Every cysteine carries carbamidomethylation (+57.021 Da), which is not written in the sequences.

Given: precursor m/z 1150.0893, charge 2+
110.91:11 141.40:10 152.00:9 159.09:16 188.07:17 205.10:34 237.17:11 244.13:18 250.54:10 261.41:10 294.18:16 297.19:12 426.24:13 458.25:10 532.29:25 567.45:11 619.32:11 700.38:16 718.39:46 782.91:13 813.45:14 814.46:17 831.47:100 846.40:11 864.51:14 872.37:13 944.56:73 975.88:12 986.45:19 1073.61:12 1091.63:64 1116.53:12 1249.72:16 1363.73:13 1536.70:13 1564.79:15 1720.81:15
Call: KNAFASVILFGTNNSSSISGVW
Probability: 90%
Modified residues: none | Formula: C104H159N27O32 | Share of listed intensity explained: 60% | Bond coverage: 9 of 21 | Protein match: Elongation factor 1-gamma (EEF1G, P26641) | Location: 354-375 | Termini: one end was not made by the enzyme | Residues whose order the peaks leave open: K1-A5, G11-N13, N14-S15, S16-V21
Interpreted peaks:
110.91 11 ?
141.40 10 ?
152.00 9 ?
159.09 16 imm(W)
188.07 17 ?
205.10 34 y1+
237.17 11 ?
244.13 18 int. SGV
250.54 10 ?
261.41 10 ?
294.18 16 ?
297.19 12 ?
426.24 13 ?
458.25 10 ?
532.29 25 b5+
567.45 11 ?
619.32 11 b6+
700.38 16 ?
718.39 46 b7+
782.91 13 b15++
813.45 14 b8-H2O+
814.46 17 ?
831.47 100 b8+
846.40 11 ?
864.51 14 ?
872.37 13 ?
944.56 73 b9+
975.88 12 ?
986.45 19 ?
1073.61 12 b10-H2O+
1091.63 64 b10+
1116.53 12 ?
1249.72 16 ?
1363.73 13 b13+
1536.70 13 ?
1564.79 15 b15+
1720.81 15 ?

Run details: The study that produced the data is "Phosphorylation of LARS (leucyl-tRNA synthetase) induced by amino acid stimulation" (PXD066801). The sample was taken from Homo sapiens. Protease for the digest: trypsin. The mass spectrometer was Orbitrap Eclipse.